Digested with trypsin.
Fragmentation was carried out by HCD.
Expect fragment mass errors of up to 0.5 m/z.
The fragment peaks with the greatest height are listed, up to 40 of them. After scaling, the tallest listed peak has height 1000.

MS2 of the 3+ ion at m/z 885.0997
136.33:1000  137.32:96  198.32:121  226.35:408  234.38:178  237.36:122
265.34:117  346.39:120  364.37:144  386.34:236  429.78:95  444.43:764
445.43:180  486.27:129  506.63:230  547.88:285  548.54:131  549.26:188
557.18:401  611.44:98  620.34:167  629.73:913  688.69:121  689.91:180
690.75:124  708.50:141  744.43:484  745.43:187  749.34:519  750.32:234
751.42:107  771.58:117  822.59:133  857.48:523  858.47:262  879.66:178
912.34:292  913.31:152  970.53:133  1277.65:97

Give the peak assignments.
{"y_2 +SK": 234.38, "y_4 +PL": 444.43, "y_6 +GK": 629.73, "y_7 +D": 744.43, "y_8 +L": 857.48, "y_9 +L": 970.53, "y_12 +GSY": 1277.65, "y_13++ +T": 689.91, "y_14++ +Y": 771.58, "y_15+++ +T": 548.54, "b_2 +PQ": 226.35, "b_3 +C[+57.0215]": 386.34, "b_4 +Y": 549.26, "b_5 +A": 620.34, "b_6 +E": 749.34, "b_7 +Y": 912.34, "b_11++": 688.69, "b_12-H2O++": 708.50, "a_2": 198.32, "immonium Y": 136.33, "y_4 isotope": 445.43, "y_7 isotope": 745.43, "b_6 isotope": 750.32, "y_8 isotope": 858.47, "b_7 isotope": 913.31}

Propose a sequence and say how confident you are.
PQC[+57.0215]YAEYVTYTGSYLLDGKPLSK
Match probability: 0.99

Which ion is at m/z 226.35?
The annotation at m/z 226.35 is b_2, which stands for the first 2 residues (PQ), charge 1+.

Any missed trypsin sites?
None present.

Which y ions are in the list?
y2, y4, y6, y7, y8, y9, y12, y13, y14 and y15.

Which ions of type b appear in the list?
b2, b3, b4, b5, b6, b7 and b11.